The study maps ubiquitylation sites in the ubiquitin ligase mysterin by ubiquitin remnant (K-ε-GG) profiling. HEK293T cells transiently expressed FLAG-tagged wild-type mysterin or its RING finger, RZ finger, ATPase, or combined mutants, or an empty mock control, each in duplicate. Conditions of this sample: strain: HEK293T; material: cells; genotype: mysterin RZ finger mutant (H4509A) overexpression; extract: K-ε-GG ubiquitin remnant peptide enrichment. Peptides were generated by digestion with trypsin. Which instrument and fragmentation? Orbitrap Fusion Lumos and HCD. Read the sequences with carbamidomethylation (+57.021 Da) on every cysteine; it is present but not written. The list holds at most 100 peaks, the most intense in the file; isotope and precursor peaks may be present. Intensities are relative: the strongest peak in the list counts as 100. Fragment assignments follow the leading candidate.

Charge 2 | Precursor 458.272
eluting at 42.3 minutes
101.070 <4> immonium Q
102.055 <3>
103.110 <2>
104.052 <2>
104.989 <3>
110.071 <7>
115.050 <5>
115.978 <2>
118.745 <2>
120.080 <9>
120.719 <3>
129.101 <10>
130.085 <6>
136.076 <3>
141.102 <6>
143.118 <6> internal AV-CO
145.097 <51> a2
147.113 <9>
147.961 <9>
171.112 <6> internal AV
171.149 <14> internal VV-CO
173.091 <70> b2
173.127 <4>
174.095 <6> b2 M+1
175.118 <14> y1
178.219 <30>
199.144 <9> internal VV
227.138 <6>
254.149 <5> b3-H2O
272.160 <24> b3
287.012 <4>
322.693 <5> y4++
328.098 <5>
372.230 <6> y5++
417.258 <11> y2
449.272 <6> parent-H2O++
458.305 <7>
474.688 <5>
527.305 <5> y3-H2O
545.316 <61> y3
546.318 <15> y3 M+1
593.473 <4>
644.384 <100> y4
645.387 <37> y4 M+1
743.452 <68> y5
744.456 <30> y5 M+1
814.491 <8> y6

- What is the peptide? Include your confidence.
  TAVVQK(+114.04)R
Probability: 99%

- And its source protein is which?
  Small ribosomal subunit protein uS3 (RPS3, P23396), residues 70 to 76.

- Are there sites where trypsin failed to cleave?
  No missed sites.

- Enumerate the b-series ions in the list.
  b2 and b3.